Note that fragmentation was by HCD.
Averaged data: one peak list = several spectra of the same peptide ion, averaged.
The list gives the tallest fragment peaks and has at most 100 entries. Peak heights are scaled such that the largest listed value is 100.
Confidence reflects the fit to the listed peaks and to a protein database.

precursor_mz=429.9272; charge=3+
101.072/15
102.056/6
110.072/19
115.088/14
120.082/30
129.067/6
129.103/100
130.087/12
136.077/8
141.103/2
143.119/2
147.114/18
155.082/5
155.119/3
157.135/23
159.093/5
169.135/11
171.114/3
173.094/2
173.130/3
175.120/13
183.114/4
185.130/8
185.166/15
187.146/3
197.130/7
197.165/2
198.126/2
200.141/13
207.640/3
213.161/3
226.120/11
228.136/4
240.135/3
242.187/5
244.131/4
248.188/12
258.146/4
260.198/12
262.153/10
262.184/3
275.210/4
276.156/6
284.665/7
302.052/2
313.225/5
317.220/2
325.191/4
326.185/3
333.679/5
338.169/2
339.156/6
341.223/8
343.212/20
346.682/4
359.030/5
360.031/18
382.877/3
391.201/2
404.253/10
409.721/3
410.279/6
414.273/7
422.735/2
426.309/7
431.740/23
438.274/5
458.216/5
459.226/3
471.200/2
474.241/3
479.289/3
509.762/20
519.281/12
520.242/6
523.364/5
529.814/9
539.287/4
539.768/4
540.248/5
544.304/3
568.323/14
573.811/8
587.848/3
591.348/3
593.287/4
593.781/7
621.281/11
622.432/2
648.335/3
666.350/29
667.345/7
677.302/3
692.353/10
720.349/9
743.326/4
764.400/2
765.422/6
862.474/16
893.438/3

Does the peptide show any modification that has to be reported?
No modifications to list.

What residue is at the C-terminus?
Lysine [K].

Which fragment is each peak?
102.056 -> Imm-E, 120.082 -> Imm-F, 129.103 -> y1-18, 130.087 -> y1-17, 147.114 -> y1, 242.187 -> b2, 258.146 -> y2-18, 262.184 -> b5(2+), 276.156 -> y2, 313.225 -> b3, 333.679 -> y5(2+), 391.201 -> int(FDK), 404.253 -> y3, 410.279 -> int(KALP), 422.735 -> y7-18(2+), 426.309 -> b4, 431.740 -> y7(2+), 459.226 -> int(PVFD), 519.281 -> y4, 520.242 -> int(FDKE), 523.364 -> b5, 587.848 -> y10(2+), 622.432 -> b6, 648.335 -> y5-18, 666.350 -> y5, 667.345 -> y5 iso1, 765.422 -> y6, 862.474 -> y7

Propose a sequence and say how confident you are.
{"LKALPVFDKEK": "99%"}